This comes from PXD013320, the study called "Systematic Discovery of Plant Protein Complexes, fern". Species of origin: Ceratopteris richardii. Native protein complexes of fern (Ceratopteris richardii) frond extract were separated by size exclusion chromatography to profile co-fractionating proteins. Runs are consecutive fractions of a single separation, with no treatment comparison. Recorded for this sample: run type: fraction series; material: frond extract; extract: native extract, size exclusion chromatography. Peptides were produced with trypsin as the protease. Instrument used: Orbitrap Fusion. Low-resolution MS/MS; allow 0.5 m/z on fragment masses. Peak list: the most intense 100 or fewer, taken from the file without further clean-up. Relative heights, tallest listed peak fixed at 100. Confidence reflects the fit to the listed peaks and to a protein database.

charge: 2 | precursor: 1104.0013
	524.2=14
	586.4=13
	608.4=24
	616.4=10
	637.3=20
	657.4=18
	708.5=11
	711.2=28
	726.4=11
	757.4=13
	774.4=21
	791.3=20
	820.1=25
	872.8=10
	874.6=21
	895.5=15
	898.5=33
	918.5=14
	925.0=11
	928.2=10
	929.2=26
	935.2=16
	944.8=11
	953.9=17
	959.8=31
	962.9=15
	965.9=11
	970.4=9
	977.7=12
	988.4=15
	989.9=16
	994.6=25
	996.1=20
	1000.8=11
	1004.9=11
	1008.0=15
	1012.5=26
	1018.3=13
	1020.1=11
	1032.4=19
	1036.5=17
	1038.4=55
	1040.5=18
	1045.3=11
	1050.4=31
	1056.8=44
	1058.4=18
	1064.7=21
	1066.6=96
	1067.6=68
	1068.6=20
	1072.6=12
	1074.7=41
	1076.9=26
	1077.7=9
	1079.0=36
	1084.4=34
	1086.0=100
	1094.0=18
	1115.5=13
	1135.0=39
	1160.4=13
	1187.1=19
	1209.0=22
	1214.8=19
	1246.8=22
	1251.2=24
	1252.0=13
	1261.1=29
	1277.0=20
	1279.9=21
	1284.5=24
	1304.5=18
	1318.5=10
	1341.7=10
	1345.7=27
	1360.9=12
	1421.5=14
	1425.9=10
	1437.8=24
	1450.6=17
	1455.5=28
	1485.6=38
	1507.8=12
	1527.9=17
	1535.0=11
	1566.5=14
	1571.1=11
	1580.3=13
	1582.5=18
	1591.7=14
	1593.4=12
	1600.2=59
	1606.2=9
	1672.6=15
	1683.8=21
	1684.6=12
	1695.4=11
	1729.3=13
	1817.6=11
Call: VVYFVNSGGEANDM(+15.99)ALMM(+15.99)AR (confidence 50%) or VVYFVNSGGEANDM(+15.99)ALM(+15.99)MAR (confidence 50%)
The doubt is over which residue is modified.
Protein: alanine--glyoxylate transaminase (KP509_14G080500, A0A8T2TGS2); Measured neutral mass: 2205.988 Da
Fragment ions for the first candidate: y4 at 524.2; b5 at 608.4; y5 at 637.3; y6 at 708.5; b7-H2O at 791.3; a9 at 895.5; y8 at 970.4; y9 at 1084.4; y11 at 1284.5; y12 at 1341.7; y14 at 1485.6; b16 at 1683.8